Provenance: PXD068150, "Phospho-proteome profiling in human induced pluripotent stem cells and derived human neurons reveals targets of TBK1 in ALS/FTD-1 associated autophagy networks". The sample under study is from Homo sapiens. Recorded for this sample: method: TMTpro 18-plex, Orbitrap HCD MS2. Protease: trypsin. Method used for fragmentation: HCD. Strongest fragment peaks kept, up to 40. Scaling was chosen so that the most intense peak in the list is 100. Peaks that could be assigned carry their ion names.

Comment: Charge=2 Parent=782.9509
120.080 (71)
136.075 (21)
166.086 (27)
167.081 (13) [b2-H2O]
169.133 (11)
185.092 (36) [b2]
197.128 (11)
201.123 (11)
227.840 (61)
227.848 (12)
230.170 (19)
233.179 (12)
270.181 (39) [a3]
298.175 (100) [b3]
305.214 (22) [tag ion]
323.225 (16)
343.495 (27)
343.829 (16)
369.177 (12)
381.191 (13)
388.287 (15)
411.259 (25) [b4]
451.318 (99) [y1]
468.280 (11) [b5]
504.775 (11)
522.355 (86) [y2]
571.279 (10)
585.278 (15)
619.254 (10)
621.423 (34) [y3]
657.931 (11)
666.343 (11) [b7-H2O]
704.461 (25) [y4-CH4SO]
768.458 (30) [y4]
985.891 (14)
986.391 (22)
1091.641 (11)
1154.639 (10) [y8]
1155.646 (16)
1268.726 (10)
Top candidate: (ac)-AAILGDTIM(ox)VAK(tmtpro) (99%)
Precursor mass error: +0.4 ppm
Bonds covered: 8 of 11
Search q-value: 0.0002
Protein: Atypical kinase COQ8A, mitochondrial (COQ8A, Q8NI60)
Position in protein: 2-13
Taxon: Homo sapiens
Neutral mass: 1563.887 Da
Residues whose order the peaks leave open: A1-A2, D6-I8